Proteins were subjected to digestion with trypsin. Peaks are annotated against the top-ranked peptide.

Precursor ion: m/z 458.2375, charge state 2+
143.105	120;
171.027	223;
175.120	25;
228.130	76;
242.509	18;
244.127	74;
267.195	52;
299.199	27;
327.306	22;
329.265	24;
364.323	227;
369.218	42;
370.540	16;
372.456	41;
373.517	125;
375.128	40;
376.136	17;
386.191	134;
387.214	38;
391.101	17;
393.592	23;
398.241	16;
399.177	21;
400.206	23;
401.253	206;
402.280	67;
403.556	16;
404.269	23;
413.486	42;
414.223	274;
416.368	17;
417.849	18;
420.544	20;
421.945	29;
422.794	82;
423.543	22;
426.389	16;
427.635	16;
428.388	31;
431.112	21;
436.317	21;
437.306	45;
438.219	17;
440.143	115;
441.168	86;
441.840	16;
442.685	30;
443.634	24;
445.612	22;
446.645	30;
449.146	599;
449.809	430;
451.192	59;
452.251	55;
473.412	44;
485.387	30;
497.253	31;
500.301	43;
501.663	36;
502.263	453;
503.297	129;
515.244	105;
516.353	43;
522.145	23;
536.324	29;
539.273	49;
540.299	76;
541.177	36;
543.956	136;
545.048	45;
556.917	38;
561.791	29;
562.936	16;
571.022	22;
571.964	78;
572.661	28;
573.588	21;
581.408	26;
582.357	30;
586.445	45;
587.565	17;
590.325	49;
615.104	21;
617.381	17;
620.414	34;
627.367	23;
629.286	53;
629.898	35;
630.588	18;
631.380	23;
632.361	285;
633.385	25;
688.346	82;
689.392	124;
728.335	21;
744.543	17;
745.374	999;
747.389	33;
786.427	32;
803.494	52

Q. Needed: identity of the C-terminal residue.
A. Arginine, R.

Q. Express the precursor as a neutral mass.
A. 914.460 Da; that is (m/z − 1.00728) times 2.

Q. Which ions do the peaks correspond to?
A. 175.120 = y(1); 228.130 = b(3); 414.223 = b(4); 497.253 = b(5)-H2O; 502.263 = y(4); 515.244 = b(5); 688.346 = y(5); 728.335 = y(6)-NH3; 745.374 = y(6)

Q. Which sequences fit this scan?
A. AVGWTPER
Confidence: 0.99
Alternative assignments: none close